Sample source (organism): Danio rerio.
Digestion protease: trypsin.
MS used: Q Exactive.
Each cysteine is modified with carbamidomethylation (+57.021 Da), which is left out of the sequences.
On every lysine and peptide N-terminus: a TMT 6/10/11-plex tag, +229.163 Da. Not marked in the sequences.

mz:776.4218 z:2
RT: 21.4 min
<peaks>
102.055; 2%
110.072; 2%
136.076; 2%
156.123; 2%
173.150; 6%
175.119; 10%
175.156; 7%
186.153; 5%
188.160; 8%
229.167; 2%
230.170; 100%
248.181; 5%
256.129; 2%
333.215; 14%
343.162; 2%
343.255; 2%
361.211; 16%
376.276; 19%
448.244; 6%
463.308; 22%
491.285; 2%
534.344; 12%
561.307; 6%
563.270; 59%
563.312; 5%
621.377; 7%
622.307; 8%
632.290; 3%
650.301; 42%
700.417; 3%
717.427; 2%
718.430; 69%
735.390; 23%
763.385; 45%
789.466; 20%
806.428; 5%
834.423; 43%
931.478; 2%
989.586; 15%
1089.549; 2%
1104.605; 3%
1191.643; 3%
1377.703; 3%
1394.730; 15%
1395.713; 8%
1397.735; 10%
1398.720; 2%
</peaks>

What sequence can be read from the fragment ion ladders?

The uncharged mass of the precursor at m/z 776.4218 (2+) is 1550.829 Da.

The y series is read from the C-terminus and starts from water plus a proton (19.018):
y1 376.276: +357.258 = K(+229.16)
y2 463.308: +87.032 = S
y3 534.344: +71.036 = A
y4 621.377: +87.033 = S
y5 718.430: +97.053 = P
y6 789.466: +71.036 = A
y8 989.586: +200.120 = tentatively L/I + S, or T + V, order unknown
y9 1104.605: +115.019 = D
y10 1191.643: +87.038 = S
Gap between the last y ion and the whole peptide (MH+): 360.19 = M with the terminal +229.16

b series, read from the N-terminus, starting from a proton (1.007):
b1 361.211: +360.204 = M with the terminal +229.16
b2 448.244: +87.033 = S
b3 563.270: +115.026 = D
b4 650.301: +87.031 = S
b5 763.385: +113.084 = L/I
b6 834.423: +71.038 = A
b7 931.478: +97.055 = P
b9 1089.549: +158.071 = tentatively A + S, or G + T, order unknown
End of the b ladder to MH+ - H2O: 444.28 = tentatively K(+229.16) + S, order unknown

Match: MSDSLAPSASK, calculated mass 1550.838 Da. Caveat: nothing in these steps tells L from I.

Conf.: 0.99
Identified fragments: 230.17 -> whole tag, 718.43 -> y5, 563.27 -> b3, 763.39 -> b5, 834.42 -> b6, 650.30 -> b4, 735.39 -> a5, 463.31 -> y2, 789.47 -> y6, 376.28 -> y1, 361.21 -> b1, 989.59 -> y8, 333.22 -> a1, 534.34 -> y3, 622.31 -> a4, 621.38 -> y4, 448.24 -> b2, 806.43 -> a6, 632.29 -> b4-H2O, 700.42 -> y5-H2O, 1191.64 -> y10, 1104.61 -> y9, 931.48 -> b7, 1089.55 -> b9, 256.13 -> int(APS), 343.16 -> int(PSAS)